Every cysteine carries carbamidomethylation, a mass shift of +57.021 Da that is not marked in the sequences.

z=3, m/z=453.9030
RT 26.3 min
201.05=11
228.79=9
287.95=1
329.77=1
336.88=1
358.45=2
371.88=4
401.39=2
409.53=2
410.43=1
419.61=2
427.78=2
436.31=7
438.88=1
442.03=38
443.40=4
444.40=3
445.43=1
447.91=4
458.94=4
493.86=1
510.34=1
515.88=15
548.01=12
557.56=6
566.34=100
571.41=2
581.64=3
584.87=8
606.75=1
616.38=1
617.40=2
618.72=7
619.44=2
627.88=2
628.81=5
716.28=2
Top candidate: DLTNDELDRIR
Match confidence: 99%
Mods: none | Calculated mass: 1358.6790 Da | Error: +6.0 ppm | Intensity explained: 47% | Bonds covered: 2 of 10 | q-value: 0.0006 | Protein match: Small ribosomal subunit protein uS13 (rpsM, A0A2T5IP93) | Position in protein: 47-57 | Protein's organism: Trichococcus patagoniensis | Measured neutral mass: 1358.687 Da | Residues whose order the peaks leave open: D1-L2, N4-R11
Peaks accounted for:
a2: 201.05
y8++: 515.88
y9++: 566.34

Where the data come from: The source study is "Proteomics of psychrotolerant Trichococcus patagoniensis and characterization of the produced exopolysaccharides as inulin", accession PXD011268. Biological source: Trichococcus patagoniensis. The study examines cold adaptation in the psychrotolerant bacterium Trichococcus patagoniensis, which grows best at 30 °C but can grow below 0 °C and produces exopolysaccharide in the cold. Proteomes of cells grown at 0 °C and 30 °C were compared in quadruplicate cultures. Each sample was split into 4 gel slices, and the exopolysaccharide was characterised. Proteolysis was carried out with trypsin. MS instrument: LTQ Orbitrap | fragmentation: CID. Low-resolution MS/MS; allow 0.5 m/z on fragment masses.